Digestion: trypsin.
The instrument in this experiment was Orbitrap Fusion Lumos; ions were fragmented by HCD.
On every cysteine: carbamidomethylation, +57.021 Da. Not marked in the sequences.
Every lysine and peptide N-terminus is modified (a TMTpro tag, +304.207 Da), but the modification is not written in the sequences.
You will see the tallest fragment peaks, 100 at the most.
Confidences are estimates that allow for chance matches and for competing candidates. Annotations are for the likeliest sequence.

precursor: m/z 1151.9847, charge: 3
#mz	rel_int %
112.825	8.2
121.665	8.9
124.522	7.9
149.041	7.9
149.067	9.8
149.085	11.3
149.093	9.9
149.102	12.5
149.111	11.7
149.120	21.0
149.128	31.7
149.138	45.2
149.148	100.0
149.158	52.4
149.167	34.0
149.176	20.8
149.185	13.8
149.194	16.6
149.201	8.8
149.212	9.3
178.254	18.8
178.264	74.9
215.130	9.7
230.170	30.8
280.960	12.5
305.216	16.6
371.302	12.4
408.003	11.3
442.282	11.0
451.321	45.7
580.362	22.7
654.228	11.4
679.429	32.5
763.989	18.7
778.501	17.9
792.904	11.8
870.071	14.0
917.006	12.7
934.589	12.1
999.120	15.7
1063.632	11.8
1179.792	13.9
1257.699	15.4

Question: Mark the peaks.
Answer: 451.321 is y1 +K, 580.362 is y2 +E, 679.429 is y3 +V, 778.501 is y4 +V, 763.989 is b5++, 870.071 is b7++ +VL, 934.589 is b8++ +E, 999.120 is b9++ +E, 1063.632 is b10++ +E, 305.216 is whole tag

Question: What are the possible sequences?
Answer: KKVEEVLEEEEEEYVVEK [0.99]

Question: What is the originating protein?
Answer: Chromobox protein homolog 1 (Cbx1, P83917), residues 8 to 25.